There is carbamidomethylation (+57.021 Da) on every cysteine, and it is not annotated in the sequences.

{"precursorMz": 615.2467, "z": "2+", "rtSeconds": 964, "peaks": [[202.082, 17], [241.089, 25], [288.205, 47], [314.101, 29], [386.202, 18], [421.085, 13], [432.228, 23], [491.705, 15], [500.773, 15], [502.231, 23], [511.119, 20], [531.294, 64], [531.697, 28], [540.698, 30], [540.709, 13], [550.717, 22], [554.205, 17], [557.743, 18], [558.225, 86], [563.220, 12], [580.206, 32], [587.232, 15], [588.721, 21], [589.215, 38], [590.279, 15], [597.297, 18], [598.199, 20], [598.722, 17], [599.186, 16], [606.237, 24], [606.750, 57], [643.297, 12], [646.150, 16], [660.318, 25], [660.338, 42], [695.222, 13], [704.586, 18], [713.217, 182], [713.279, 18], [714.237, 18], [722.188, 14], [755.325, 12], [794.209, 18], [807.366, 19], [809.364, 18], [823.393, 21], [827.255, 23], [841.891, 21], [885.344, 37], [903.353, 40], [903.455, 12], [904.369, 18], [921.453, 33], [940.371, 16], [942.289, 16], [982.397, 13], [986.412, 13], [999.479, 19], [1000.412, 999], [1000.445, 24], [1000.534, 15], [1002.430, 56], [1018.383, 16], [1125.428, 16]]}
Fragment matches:
* 288.21 = y(2) +IR
* 531.29 = y(4) +QD
* 660.34 = y(5) +E
* 903.35 = y(6) +Y(+79.97)
* 1000.41 = y(7) +P
* 558.23 = y(8)(2+) +D
* 827.26 = b(6)
* 942.29 = b(7) +D
* 386.20 = y(3)-NH3
* 643.30 = y(5)-NH3
* 885.34 = y(6)-H2O
* 982.40 = y(7)-H2O
* 491.71 = y(7)-H2O(2+)
* 202.08 = a(2)
* 606.24 = parent-H2O(2+)
* 713.22 = internal-PY(+79.97)EQD
Best candidate: NDPY(+79.97)EQDIR
How sure: 99%
Runners-up: none in contention
Monoisotopic mass: 1228.4761 Da
Bond coverage: 7 of 8
Protein: Msx2-interacting protein (SPEN, Q96T58)
Taxon: Homo sapiens

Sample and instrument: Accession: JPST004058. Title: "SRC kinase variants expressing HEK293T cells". Sample origin: Homo sapiens. Recorded for this sample: strain: HEK293T; material: cell lysate; extract: TiO2 phosphopeptide enrichment. Proteins were digested with trypsin.